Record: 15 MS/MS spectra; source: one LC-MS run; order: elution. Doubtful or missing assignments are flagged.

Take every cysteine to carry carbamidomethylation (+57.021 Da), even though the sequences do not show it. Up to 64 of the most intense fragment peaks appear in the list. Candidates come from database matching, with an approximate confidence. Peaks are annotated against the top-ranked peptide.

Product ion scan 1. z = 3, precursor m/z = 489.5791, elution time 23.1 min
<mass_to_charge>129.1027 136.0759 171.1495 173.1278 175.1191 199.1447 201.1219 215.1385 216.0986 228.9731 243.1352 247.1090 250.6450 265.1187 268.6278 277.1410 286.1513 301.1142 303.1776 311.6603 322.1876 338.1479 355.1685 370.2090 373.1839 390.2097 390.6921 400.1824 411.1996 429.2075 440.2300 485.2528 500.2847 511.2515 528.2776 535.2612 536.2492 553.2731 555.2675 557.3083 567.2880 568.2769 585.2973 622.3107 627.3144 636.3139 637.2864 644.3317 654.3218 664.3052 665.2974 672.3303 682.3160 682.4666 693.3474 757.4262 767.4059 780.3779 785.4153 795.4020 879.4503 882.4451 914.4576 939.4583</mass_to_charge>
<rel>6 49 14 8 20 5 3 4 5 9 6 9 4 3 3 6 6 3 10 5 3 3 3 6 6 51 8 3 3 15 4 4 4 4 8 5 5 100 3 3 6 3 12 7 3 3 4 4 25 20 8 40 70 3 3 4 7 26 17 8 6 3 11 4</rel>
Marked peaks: 175.1191 y1, 303.1776 y2, 390.2097 y3, 553.2731 y4, 277.1410 y4^2+, 682.3160 y5, 795.4020 y6, 939.4583 y8, 429.2075 b4, 528.2776 b5, 585.2973 b6, 672.3303 b7, 785.4153 b8, 914.4576 b9, 286.1513 y2-NH3, 373.1839 y3-NH3, 535.2612 y4-H2O, 536.2492 y4-NH3, 268.6278 y4-NH3^2+, 664.3052 y5-H2O, 411.1996 b4-H2O, 511.2515 b5-NH3, 567.2880 b6-H2O, 568.2769 b6-NH3, 654.3218 b7-H2O, 767.4059 b8-H2O, 500.2847 a5, 557.3083 a6, 644.3317 a7, 173.1278 internal-SL-CO, 201.1219 internal-SL, 215.1385 internal-LE-CO, 216.0986 internal-SQ, 243.1352 internal-LE, 301.1142 internal-GNE, 400.1824 internal-GNEV, 136.0759 imm Y
Call: KGNEVGSLEYSQR
Confidence: firm
PTMs: none | Chemical formula: C61H99N19O23 | Order taken from the database: K1-E4

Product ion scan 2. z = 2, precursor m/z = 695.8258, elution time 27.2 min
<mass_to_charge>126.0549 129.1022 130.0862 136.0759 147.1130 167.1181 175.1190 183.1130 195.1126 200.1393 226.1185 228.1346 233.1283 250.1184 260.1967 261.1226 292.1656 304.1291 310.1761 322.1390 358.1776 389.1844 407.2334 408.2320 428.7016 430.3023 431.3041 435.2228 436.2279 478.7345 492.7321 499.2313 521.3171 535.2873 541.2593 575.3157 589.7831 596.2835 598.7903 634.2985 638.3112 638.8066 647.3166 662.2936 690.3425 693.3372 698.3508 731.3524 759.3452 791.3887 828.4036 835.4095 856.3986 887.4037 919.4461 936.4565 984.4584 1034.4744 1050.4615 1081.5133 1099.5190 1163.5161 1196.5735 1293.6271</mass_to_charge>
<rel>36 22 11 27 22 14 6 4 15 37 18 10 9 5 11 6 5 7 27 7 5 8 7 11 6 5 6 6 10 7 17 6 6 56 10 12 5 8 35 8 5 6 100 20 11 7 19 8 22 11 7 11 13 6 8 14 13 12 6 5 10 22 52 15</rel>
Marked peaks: 175.1190 y1, 575.3157 y5, 690.3425 y6, 791.3887 y7, 919.4461 y8, 1034.4744 y9, 1163.5161 y10, 638.8066 y11^2+, 228.1346 b2, 200.1393 a2
Call: NIEDQTDGE[Methyl]VTR
Confidence: speculative

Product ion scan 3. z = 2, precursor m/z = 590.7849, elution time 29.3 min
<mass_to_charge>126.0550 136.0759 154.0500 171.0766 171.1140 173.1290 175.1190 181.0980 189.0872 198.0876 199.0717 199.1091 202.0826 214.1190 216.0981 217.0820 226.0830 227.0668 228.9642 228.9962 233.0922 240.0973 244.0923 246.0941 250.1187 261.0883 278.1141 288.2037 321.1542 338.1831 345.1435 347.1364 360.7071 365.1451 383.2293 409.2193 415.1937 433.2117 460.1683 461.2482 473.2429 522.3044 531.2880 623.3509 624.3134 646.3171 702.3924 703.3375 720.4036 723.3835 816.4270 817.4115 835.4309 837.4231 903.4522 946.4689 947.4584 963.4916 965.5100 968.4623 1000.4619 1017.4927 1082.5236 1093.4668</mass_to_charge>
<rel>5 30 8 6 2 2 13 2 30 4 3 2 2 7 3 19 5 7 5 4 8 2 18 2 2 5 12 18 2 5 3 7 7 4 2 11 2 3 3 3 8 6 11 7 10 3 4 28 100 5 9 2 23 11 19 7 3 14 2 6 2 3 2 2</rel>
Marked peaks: 175.1190 y1, 338.1831 y2, 409.2193 y3, 522.3044 y4, 623.3509 y5, 720.4036 y6, 360.7071 y6^2+, 835.4309 y7, 963.4916 y8, 217.0820 b2, 345.1435 b3, 460.1683 b4, 321.1542 y2-NH3, 702.3924 y6-H2O, 946.4689 y8-NH3, 473.2429 y8-H2O^2+, 199.0717 b2-H2O, 189.0872 a2, 171.1140 internal-PT-CO, 181.0980 internal-PT-H2O, 199.1091 internal-PT, 216.0981 internal-QD-CO, 244.0923 internal-QD, 383.2293 internal-PTLA, 136.0759 imm Y
Call: SEQDPTLAYR via the M+1 peak
Confidence: firm
PTMs: none | Chemical formula: C50H78N14O19 | Order taken from the database: S1-E2

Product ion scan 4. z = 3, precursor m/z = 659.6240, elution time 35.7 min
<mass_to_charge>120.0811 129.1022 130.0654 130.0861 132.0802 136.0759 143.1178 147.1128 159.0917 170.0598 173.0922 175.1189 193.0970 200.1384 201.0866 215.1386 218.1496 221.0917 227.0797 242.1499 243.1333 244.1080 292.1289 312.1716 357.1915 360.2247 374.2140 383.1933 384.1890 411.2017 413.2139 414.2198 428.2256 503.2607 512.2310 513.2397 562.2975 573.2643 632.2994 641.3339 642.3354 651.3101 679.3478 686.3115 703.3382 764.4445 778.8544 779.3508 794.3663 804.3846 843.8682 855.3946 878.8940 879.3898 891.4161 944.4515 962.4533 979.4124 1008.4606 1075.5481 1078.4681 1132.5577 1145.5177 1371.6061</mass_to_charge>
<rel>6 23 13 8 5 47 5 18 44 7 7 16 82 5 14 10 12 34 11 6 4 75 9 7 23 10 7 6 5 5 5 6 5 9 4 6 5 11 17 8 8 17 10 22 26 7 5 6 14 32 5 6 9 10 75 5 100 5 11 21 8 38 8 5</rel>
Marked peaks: 147.1128 y1, 218.1496 y2, 360.2247 y4, 794.3663 y8, 1008.4606 y10, 1145.5177 y11, 573.2643 y11^2+, 1371.6061 y13, 686.3115 y13^2+, 778.8544 y15^2+, 878.8940 y17^2+, 221.0917 b2, 292.1289 b3, 129.1022 y1-H2O, 130.0861 y1-NH3, 200.1384 y2-H2O, 193.0970 a2, 120.0811 imm F, 136.0759 imm Y, 779.3508 y15^2+ M+1, 879.3898 y17^2+ M+1
Call: GYAEANPEHDVN[Deamidated]GFDAAAK
Confidence: firm
PTMs: deamidation on N12 | Chemical formula: C85H121N23O32 | Order taken from the database: G1-Y2, A5-N6, P7-E8, D10-V11, N12-D15

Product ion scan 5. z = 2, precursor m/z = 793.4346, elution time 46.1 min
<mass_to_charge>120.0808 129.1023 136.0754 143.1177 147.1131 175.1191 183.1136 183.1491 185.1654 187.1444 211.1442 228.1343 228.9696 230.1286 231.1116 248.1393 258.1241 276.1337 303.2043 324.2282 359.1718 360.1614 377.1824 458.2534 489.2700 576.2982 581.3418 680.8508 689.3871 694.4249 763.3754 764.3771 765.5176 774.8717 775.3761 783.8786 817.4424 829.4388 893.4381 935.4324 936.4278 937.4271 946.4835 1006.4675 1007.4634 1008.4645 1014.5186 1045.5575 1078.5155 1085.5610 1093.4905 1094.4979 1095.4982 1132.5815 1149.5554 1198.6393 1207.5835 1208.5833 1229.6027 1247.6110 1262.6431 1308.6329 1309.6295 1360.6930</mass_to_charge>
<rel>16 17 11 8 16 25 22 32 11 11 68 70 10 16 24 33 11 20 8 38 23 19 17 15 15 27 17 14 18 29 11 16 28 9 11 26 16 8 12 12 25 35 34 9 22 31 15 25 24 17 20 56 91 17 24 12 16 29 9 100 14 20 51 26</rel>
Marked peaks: 147.1131 y1, 893.4381 y9, 1078.5155 y11, 1149.5554 y12, 1262.6431 y13, 211.1442 b2, 324.2282 b3, 129.1023 y1-H2O, 829.4388 y9-CH4SO, 1014.5186 y11-CH4SO, 1085.5610 y12-CH4SO, 1198.6393 y13-CH4SO, 183.1491 a2
Call: PLIIAGQGTAGLEM[Oxidation]AK
Confidence: good
PTMs: oxidation on M14 | Chemical formula: C69H120N18O22S | Order taken from the database: P1-L2, G6-Q7, G8-A15

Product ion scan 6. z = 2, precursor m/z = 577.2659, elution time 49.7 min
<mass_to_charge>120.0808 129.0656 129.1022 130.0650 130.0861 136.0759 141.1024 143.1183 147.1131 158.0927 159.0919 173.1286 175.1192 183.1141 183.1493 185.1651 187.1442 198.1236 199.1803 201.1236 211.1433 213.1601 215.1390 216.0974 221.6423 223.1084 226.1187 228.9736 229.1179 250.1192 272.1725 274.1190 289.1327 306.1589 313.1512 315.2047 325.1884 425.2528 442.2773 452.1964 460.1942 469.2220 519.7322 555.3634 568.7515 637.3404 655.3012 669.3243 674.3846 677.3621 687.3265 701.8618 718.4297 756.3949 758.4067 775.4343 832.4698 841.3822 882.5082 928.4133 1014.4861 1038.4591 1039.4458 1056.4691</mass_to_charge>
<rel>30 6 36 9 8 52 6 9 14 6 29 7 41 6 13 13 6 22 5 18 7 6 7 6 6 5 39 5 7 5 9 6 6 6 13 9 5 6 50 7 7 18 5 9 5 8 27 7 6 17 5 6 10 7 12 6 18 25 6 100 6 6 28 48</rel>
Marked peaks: 175.1192 y1, 306.1589 y2, 469.2220 y3, 655.3012 y4, 841.3822 y5, 928.4133 y6, 1056.4691 y7, 226.1187 b2, 313.1512 b3, 158.0927 y1-NH3, 289.1327 y2-NH3, 452.1964 y3-NH3, 1038.4591 y7-H2O, 1039.4458 y7-NH3, 519.7322 y7-H2O^2+, 198.1236 a2, 568.7515 p-NH3^2+, 216.0974 internal-QS, 274.1190 internal-SW, 460.1942 internal-SWW, 136.0759 imm Y, 159.0919 imm W
Call: PQSWWYMR
Confidence: firm
PTMs: none | Chemical formula: C55H72N14O12S | Order taken from the database: none

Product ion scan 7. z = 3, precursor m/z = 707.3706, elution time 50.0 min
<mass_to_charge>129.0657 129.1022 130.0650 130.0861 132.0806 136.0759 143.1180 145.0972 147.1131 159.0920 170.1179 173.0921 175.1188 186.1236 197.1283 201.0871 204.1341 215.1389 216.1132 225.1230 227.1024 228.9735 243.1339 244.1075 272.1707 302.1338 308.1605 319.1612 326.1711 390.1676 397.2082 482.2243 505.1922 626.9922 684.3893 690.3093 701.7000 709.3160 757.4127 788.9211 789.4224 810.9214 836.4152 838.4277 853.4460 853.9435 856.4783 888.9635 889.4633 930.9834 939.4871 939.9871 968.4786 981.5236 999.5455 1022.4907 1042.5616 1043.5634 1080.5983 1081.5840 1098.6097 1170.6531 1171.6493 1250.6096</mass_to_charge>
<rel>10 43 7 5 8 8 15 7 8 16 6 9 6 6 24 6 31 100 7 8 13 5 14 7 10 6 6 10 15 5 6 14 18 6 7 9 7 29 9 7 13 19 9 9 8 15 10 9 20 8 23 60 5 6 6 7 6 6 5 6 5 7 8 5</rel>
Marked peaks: 147.1131 y1, 204.1341 y2, 319.1612 y3, 482.2243 y4, 836.4152 y7, 1022.4907 y8, 1250.6096 y10, 788.9211 y13^2+, 853.4460 y14^2+, 888.9635 y15^2+, 939.4871 y16^2+, 243.1339 b2, 999.5455 b9, 1098.6097 b10, 129.1022 y1-H2O, 130.0861 y1-NH3, 186.1236 y2-H2O, 302.1338 y3-NH3, 690.3093 y6-H2O, 225.1230 b2-H2O, 326.1711 b3-H2O, 397.2082 b4-H2O, 981.5236 b9-H2O, 1080.5983 b10-H2O, 1081.5840 b10-NH3, 215.1389 a2, 701.7000 p-NH3^3+, 145.0972 internal-TA-CO, 173.0921 internal-TA, 201.0871 internal-AE, 227.1024 internal-PE, 390.1676 internal-PEY, 505.1922 internal-PEYD, 136.0759 imm Y, 159.0920 imm W, 789.4224 y13^2+ M+1, 853.9435 y14^2+ M+1, 889.4633 y15^2+ M+1
Call: EITAEALK[Methyl]EVWKPEYDGK
Confidence: fair

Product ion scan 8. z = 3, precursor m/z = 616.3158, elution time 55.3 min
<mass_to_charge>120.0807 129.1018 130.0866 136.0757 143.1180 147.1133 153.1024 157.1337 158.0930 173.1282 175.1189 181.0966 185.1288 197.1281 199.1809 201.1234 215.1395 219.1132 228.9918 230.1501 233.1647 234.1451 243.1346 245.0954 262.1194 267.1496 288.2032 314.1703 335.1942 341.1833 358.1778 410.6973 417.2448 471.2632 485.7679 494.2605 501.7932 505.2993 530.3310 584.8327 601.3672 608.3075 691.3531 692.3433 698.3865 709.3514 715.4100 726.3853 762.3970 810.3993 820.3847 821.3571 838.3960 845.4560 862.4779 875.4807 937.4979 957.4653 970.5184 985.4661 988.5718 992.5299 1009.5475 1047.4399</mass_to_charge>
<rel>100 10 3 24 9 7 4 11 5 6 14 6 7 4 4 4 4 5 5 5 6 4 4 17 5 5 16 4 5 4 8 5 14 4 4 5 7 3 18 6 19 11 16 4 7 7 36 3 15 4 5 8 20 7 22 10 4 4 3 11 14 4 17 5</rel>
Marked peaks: 175.1189 y1, 288.2032 y2, 417.2448 y3, 530.3310 y4, 601.3672 y5, 715.4100 y6, 862.4779 y7, 1009.5475 y8, 230.1501 b2, 494.2605 b4, 608.3075 b5, 709.3514 b6, 838.3960 b7, 985.4661 b8, 158.0930 y1-NH3, 698.3865 y6-NH3, 845.4560 y7-NH3, 992.5299 y8-NH3, 314.1703 b3-NH3, 820.3847 b7-H2O, 410.6973 b7-H2O^2+, 810.3993 a7, 957.4653 a8, 157.1337 internal-AL-CO, 185.1288 internal-AL, 215.1395 internal-LE-CO, 243.1346 internal-LE, 262.1194 internal-FN, 120.0807 imm F, 136.0757 imm Y
Call: SK[Methyl]TYNTEFFNALELR
Confidence: good
PTMs: methylation on K2 | Chemical formula: C84H127N21O26 | Order taken from the database: S1-K2, T3-Y4

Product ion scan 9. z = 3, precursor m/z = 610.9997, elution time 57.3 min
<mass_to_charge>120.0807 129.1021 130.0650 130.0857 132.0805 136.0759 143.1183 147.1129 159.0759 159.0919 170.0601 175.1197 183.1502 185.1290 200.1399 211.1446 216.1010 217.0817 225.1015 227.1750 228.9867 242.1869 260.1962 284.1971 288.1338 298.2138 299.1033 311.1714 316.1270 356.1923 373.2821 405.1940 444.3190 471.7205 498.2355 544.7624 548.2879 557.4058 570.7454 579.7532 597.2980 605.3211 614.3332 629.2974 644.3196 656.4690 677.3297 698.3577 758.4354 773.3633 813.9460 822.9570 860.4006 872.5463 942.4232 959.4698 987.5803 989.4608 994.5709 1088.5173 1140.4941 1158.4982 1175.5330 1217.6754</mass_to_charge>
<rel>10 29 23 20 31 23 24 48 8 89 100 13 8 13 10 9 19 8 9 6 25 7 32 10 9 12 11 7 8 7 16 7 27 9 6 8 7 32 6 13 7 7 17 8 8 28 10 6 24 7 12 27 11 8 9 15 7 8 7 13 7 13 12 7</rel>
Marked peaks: 147.1129 y1, 260.1962 y2, 373.2821 y3, 444.3190 y4, 557.4058 y5, 656.4690 y6, 872.5463 y8, 987.5803 y9, 1217.6754 y11, 758.4354 y14^2+, 822.9570 y15^2+, 316.1270 b2, 614.3332 b5, 1175.5330 b10, 129.1021 y1-H2O, 130.0857 y1-NH3, 242.1869 y2-H2O, 813.9460 y15-H2O^2+, 498.2355 b4-NH3, 597.2980 b5-NH3, 698.3577 b6-NH3, 942.4232 b8-NH3, 471.7205 b8-NH3^2+, 1158.4982 b10-NH3, 579.7532 b10-NH3^2+, 629.2974 b11-NH3^2+, 288.1338 a2, 605.3211 p-NH3^3+, 185.1290 internal-LA, 200.1399 internal-GK[Methyl], 217.0817 internal-SE, 227.1750 internal-LI, 284.1971 internal-VLA, 298.2138 internal-LAL, 159.0919 imm W
Call: WEGK[Methyl]VTEDSEVLALIK
Confidence: good
PTMs: methylation on K4 | Chemical formula: C83H135N19O27 | Order taken from the database: G3-V5, T6-E7, S9-E10

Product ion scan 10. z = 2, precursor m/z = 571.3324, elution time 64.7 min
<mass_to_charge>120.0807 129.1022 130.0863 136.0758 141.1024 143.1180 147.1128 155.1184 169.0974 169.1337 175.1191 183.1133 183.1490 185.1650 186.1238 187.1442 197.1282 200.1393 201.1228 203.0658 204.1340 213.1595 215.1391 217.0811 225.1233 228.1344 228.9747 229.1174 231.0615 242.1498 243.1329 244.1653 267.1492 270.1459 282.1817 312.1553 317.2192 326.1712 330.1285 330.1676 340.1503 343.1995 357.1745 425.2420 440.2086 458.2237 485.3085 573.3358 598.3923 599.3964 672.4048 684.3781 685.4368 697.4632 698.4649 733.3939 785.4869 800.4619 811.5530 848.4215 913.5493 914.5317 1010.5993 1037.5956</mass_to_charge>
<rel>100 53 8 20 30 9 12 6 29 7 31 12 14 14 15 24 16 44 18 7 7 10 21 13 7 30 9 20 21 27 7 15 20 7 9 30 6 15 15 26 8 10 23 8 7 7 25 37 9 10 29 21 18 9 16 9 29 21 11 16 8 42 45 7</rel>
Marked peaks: no ion series assigned
Call: not identified

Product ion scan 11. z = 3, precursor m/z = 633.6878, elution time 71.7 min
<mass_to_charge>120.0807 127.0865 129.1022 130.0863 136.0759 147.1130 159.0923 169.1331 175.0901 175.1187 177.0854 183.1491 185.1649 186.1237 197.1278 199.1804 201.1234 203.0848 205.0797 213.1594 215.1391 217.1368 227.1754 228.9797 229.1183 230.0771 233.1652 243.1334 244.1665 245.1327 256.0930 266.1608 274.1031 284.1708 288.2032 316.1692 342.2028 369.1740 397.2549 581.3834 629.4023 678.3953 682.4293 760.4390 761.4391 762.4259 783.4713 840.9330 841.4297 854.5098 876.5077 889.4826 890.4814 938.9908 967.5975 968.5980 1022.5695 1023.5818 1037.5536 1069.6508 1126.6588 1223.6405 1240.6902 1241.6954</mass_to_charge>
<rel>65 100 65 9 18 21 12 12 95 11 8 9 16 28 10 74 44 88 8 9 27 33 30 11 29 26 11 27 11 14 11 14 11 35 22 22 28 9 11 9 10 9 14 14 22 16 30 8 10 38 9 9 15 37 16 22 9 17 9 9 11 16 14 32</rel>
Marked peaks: 147.1130 y1, 284.1708 y2, 397.2549 y3, 581.3834 y5, 682.4293 y6, 783.4713 y7, 854.5098 y8, 967.5975 y9, 1240.6902 y12, 203.0848 b2, 316.1692 b3, 129.1022 y1-H2O, 130.0863 y1-NH3, 266.1608 y2-H2O, 175.0901 a2, 256.0930 internal-DGT-H2O, 274.1031 internal-DGT, 342.2028 internal-ILD, 968.5980 y9 M+1, 1241.6954 y12 M+1
Call: AMILDLDGTLATTALLHK via the M+2 peak
Confidence: firm
PTMs: none | Chemical formula: C84H145N21O26S | Order taken from the database: A1-M2, L4-L6, D7-T9, A14-L15

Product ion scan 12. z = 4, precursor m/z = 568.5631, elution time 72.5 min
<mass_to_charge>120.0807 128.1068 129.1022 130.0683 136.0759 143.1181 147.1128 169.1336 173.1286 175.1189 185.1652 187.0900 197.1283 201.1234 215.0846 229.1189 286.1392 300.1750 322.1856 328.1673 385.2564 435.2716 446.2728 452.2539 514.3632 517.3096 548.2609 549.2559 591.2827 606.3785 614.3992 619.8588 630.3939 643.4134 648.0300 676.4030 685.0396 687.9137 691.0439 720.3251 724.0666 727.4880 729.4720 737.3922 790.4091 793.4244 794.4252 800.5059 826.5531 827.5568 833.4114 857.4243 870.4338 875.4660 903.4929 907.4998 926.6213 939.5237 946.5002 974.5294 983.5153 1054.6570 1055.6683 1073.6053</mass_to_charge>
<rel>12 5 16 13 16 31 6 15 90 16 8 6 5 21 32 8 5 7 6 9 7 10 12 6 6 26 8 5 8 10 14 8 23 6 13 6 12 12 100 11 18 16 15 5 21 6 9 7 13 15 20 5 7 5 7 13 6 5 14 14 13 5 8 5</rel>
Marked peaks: 175.1189 y1, 591.2827 y5, 720.3251 y6, 833.4114 y7, 946.5002 y8, 648.0300 y16^3+, 691.0439 y17^3+, 724.0666 y18^3+, 201.1234 b2, 173.1286 a2
Call: TVEQVRDEILK[Methyl]ILESSQNR
Confidence: speculative
Other candidates: TVEQVRD[Methyl]EILKILESSQNR - speculative; TVEQVRDE[Methyl]ILKILESSQNR - speculative; TVEQVR[Methyl]DEILKILESSQNR - speculative
The site of the modification is ambiguous.

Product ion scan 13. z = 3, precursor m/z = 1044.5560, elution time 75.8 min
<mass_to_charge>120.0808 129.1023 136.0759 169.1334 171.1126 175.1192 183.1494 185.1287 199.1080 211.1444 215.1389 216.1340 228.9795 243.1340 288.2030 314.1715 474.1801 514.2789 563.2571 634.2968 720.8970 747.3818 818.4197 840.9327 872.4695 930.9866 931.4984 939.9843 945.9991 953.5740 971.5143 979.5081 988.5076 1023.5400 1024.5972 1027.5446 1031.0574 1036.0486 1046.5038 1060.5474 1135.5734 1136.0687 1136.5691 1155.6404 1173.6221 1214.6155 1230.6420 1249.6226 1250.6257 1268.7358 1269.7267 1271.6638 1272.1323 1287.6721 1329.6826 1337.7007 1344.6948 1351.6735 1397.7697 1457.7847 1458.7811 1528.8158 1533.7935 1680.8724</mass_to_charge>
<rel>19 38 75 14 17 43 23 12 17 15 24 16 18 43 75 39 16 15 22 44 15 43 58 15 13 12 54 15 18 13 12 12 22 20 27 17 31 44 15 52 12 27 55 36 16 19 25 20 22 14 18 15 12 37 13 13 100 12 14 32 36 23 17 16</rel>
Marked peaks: 175.1192 y1, 288.2030 y2, 563.2571 y4, 634.2968 y5, 747.3818 y6, 818.4197 y7, 931.4984 y8, 1060.5474 y9, 1173.6221 y10, 1230.6420 y11, 1287.6721 y12, 1344.6948 y13, 1457.7847 y14, 1528.8158 y15, 243.1340 b2, 314.1715 b3, 514.2789 b5, 953.5740 b9, 1024.5972 b10, 1155.6404 b11, 1268.7358 b12, 720.8970 b14^2+, 971.5143 b20-NH3^2+, 1027.5446 b21-H2O^2+, 215.1389 a2, 171.1126 internal-LG, 185.1287 internal-AL, 199.1080 internal-PT, 216.1340 internal-SK, 136.0759 imm Y, 1458.7811 y14 M+1
Call: IEALSKPTIAMIN[Deamidated]GYALGGGLELALACDIR
Confidence: good
PTMs: deamidation on N13 | Chemical formula: C138H231N35O43S2 | Order taken from the database: I1-E2, L4-S5, K6-I9, N13-G14, C27-D28

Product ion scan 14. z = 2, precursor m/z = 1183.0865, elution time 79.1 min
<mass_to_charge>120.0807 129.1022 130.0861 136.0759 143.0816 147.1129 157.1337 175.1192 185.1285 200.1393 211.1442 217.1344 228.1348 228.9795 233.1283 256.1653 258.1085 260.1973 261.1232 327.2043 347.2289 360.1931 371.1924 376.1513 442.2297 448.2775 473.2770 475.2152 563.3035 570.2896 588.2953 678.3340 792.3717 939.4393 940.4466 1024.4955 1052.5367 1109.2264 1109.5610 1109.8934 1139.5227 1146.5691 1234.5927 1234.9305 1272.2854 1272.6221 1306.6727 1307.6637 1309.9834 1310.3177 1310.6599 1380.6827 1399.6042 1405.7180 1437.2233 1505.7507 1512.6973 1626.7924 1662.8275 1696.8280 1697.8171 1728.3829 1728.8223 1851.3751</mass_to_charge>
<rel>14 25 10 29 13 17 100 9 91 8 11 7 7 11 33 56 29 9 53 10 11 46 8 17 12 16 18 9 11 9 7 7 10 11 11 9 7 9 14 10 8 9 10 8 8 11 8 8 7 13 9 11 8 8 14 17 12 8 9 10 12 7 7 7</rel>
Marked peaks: 147.1129 y1, 1024.4955 y9, 1139.5227 y10, 1399.6042 y12, 1512.6973 y13, 228.1348 b2, 570.2896 b5, 129.1022 y1-H2O, 130.0861 y1-NH3, 1380.6827 b13-H2O, 200.1393 a2, 120.0807 imm F
Call: NLDNLVAIIEMN[Deamidated]GFQLDESTK
Confidence: fair

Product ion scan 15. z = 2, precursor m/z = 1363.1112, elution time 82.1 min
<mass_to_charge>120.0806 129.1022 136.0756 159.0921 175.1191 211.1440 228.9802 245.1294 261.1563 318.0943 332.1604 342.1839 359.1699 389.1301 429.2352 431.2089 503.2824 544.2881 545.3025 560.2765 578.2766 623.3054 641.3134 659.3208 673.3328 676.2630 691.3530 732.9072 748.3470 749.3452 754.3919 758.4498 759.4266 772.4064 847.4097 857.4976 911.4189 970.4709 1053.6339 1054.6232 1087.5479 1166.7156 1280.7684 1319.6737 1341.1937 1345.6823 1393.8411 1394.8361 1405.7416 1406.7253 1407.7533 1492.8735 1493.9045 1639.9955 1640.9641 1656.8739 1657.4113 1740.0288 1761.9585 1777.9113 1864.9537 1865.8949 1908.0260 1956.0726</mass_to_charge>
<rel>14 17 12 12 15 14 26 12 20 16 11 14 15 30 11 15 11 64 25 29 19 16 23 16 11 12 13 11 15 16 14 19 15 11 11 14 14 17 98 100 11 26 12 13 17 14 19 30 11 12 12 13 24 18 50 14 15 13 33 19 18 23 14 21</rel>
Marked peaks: 261.1563 y2, 544.2881 y4, 748.3470 y6, 911.4189 y7, 318.0943 b3, 389.1301 b4, 676.2630 b7, 129.1022 y1-H2O, 847.4097 y7-CH4SO, 120.0806 imm F, 136.0756 imm Y, 159.0921 imm W, 749.3452 y6 M+1
Call: DSDAVGMMETAFSALSSIYGM[Oxidation]PWNK via the M+1 peak
Confidence: good
PTMs: oxidation on M21 | Chemical formula: C118H178N28O40S3 | Order taken from the database: D1-D3, V5-M7, M8-I18, G20-M21, P22-W23, N24-K25

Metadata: The sample: organism: Metallosphaera javensis; material: whole cells; treatment: none (host monoculture). The proteins underwent trypsin digestion. Run on Orbitrap Exploris 480, fragmented with HCD.